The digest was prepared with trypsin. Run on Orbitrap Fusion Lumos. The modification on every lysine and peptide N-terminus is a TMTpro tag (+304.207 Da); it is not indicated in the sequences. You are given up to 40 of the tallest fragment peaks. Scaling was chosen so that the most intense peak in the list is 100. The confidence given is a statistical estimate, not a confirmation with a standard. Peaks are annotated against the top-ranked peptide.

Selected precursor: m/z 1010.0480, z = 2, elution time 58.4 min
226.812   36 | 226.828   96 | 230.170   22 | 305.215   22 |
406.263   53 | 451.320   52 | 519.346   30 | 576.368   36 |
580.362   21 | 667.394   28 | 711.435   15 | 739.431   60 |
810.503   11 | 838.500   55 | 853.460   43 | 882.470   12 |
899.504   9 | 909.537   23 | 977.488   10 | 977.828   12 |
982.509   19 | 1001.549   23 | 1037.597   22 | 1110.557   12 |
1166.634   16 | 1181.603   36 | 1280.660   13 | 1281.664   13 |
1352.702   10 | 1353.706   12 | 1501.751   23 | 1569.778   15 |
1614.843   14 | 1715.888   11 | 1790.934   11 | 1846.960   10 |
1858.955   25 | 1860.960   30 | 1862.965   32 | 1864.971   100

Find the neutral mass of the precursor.
It comes to 2018.081 Da, via (m/z − 1.00728) × 2.

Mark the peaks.
739.43 b4, 838.50 b5, 406.26 b1, 451.32 y1, 853.46 y5, 576.37 b3, 1181.60 y8, 519.35 b2, 667.39 y3, 909.54 b6, 305.22 intact tag, 1037.60 b7, 580.36 y2, 982.51 y6, 1166.63 b8, 711.44 a4, 1281.66 y9 13C, 1280.66 y9, 1353.71 b10 13C, 1110.56 y7, 810.50 a5, 1352.70 b10

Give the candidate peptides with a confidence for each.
{"TLGYVAQEGESEK": "99%"}

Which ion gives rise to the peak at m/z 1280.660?
m/z 1280.660 corresponds to y9, i.e. the last 9 residues (VAQEGESEK), charge 1+.

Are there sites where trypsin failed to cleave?
Count: 0.

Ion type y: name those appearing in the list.
y1, y2, y3, y5, y6, y7, y8 and y9.

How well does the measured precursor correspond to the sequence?
Calculation gives m/z 1010.0481, hence an error of -0.1 ppm.